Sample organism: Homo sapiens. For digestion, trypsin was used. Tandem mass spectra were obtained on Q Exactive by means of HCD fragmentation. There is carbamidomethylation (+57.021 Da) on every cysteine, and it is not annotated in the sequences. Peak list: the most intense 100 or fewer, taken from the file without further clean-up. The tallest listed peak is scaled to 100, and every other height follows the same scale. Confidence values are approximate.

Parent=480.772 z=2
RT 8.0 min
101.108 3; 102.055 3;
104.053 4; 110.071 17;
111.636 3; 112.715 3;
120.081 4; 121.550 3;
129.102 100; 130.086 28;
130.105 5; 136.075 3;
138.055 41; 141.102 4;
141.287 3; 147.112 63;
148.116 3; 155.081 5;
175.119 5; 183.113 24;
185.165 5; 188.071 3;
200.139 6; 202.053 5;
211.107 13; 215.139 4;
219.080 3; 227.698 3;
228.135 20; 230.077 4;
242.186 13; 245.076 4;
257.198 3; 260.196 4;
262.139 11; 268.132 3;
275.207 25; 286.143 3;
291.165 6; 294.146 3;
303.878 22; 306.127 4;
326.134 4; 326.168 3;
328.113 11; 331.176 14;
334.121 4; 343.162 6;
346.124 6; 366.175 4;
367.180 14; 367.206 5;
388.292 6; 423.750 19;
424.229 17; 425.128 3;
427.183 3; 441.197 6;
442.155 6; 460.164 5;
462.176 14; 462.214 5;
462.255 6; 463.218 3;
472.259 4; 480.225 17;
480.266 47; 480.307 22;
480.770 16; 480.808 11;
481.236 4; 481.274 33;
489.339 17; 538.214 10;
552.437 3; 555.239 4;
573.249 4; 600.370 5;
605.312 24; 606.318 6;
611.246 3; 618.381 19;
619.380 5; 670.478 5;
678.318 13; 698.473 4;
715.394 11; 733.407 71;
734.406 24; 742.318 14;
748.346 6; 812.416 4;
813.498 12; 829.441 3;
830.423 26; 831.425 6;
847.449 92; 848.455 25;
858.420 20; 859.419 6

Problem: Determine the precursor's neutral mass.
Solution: 959.529 Da [(m/z − 1.00728) × 2].

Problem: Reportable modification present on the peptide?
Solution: Nope.

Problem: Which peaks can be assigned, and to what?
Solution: immonium K = 101.108, immonium E = 102.055, y1-H2O+ = 129.102, y1-NH3+ = 130.086, y1-H2O+ isotope = 130.105, y1+ = 147.112, y1+ isotope = 148.116, a2+ = 200.139, b2-NH3+ = 211.107, int(TI) = 215.139, b2+ = 228.135, int(ND) = 230.077, int(IK) = 242.186, int(DE) = 245.076, y2-H2O+ = 257.198, y2+ = 275.207, b3-NH3+ = 326.134, int(DET-H2O) = 328.113, b3+ = 343.162, int(DET) = 346.124, y6++ = 367.206, y3+ = 388.292, y7++ = 424.229, int(NDET) = 460.164, precursor-NH3++ = 472.259, precursor++ = 480.770, y4+ = 489.339, b5-H2O+ = 555.239, b5+ = 573.249, y5-H2O+ = 600.370, y5+ = 618.381, y5+ isotope = 619.380, y6-H2O+ = 715.394, y6+ = 733.407, y6+ isotope = 734.406, y7-H2O+ = 829.441, y7-NH3+ = 830.423, y7-NH3+ isotope = 831.425, y7+ = 847.449, y7+ isotope = 848.455

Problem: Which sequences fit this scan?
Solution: LNDETIKK, probability 99%

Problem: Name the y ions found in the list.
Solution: y1, y2, y3, y4, y5, y6 and y7.